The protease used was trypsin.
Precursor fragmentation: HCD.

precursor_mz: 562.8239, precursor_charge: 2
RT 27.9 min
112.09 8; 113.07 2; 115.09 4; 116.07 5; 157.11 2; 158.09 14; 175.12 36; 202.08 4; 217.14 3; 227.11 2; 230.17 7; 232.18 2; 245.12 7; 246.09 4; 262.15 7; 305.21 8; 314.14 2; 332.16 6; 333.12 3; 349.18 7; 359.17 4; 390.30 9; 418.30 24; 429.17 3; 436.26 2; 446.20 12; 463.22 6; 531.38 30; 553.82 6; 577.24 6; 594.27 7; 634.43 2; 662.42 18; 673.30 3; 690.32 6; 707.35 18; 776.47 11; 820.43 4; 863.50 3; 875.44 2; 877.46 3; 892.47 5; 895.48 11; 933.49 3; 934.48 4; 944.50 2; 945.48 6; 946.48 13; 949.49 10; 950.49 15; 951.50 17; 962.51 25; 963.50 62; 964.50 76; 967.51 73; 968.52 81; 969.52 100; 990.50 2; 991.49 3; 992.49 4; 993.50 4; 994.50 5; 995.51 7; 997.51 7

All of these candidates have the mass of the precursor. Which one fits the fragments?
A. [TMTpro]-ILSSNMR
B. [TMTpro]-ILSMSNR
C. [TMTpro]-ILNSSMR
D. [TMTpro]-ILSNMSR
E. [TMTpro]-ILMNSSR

Candidate E. The counts of b and y ions that match are 5 for A, 5 for B, 5 for C, 7 for D and 11 for E.

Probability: 99%
Labelled peaks: {"imm R-NH3": 112.09, "y_1-H2O+": 157.11, "y_1-NH3+": 158.09, "y_1+": 175.12, "y_2-NH3+": 245.12, "y_2+": 262.15, "tag ion": 305.21, "y_3-NH3+": 332.16, "int MNS": 333.12, "y_3+": 349.18, "int LMN": 359.17, "a_1+": 390.30, "b_1+": 418.30, "y_4-NH3+": 446.20, "y_4+": 463.22, "b_2+": 531.38, "p-H2O++": 553.82, "y_5-NH3+": 577.24, "y_5+": 594.27, "a_3+": 634.43, "b_3+": 662.42, "y_6-NH3+": 690.32, "y_6+": 707.35, "b_4+": 776.47, "b_5+": 863.50}